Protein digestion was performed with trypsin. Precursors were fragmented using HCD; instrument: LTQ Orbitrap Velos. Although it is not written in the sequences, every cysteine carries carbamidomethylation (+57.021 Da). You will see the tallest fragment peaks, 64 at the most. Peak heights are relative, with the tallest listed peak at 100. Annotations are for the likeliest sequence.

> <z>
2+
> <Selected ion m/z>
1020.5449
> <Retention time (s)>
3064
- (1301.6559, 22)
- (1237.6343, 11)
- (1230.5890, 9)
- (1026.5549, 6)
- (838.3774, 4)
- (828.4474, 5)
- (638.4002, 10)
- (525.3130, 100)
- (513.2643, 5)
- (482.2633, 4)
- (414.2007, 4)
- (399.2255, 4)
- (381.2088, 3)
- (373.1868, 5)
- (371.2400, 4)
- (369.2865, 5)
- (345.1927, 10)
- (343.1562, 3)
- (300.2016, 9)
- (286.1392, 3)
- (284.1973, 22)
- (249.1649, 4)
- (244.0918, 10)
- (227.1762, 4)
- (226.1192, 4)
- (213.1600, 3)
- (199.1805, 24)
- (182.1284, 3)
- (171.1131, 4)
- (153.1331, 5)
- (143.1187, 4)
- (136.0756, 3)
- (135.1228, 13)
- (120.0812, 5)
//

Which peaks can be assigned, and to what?
153.1331 -> y1 +K[+6.0201], 300.2016 -> y2 +F, 371.2400 -> y3 +A, 525.3130 -> y5 +PG, 638.4002 -> y6 +L, 1026.5549 -> y10, 1301.6559 -> y13 +AGM[+15.9949], 227.1762 -> b2 +II, 284.1973 -> b3 +G, 1230.5890 -> b12, 135.1228 -> y1-H2O, 199.1805 -> a2, 143.1187 -> internal IG-CO, 171.1131 -> internal IG, 226.1192 -> internal PGA, 244.0918 -> internal DQ, 286.1392 -> internal GLD, 373.1868 -> internal PGAF, 399.2255 -> internal IGLD, 414.2007 -> internal GLDQ, 120.0812 -> F immonium

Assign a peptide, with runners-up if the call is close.
IIGLDQVAGM[+15.9949]SETALPGAFK[+6.0201] (prob. 0.99)

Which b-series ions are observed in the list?
b2, b3 and b12.